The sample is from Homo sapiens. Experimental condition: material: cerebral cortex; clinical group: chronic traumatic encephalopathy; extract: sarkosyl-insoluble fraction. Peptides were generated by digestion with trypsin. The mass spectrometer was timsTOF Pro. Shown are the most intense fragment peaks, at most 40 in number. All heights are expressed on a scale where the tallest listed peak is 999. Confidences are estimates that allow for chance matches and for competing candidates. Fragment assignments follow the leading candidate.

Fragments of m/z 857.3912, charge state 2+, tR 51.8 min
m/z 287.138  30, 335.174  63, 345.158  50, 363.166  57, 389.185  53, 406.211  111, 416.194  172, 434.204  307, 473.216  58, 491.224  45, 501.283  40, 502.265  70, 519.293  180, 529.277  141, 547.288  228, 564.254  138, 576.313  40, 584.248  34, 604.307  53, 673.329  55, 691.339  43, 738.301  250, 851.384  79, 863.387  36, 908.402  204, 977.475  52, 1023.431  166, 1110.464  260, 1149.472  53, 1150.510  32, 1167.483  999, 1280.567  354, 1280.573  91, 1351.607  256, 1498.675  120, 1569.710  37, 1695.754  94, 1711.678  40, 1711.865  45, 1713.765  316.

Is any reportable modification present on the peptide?
Yes, the following: propionamide on C12 and propionamide on C13.

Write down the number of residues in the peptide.
Residues: 16.

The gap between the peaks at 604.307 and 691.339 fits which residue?
Gap: 87.032 | Match: serine (S) | Residue mass: 87.032

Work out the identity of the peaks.
564.254 (y(4)), 738.301 (y(5)), 851.384 (y(6)), 908.402 (y(7)), 1023.431 (y(8)), 1110.464 (y(9)), 1167.483 (y(10)), 584.248 (y(10)++), 1280.573 (y(11)), 1351.607 (y(12)), 1498.675 (y(13)), 1569.710 (y(14)), 363.166 (b(4)), 434.204 (b(5)), 547.288 (b(6)), 604.307 (b(7)), 691.339 (b(8)), 863.387 (b(10)), 1150.510 (b(12)), 1149.472 (y(10)-H2O), 345.158 (b(4)-H2O), 416.194 (b(5)-H2O), 529.277 (b(6)-H2O), 673.329 (b(8)-H2O), 519.293 (a(6)), 576.313 (a(7)), 1713.765 (prec)

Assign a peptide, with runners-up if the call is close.
* GSAFAIGSDGLC[+71.0371]C[+71.0371]QSR (prob. 0.99)

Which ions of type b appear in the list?
b4, b5, b6, b7, b8, b10 and b12.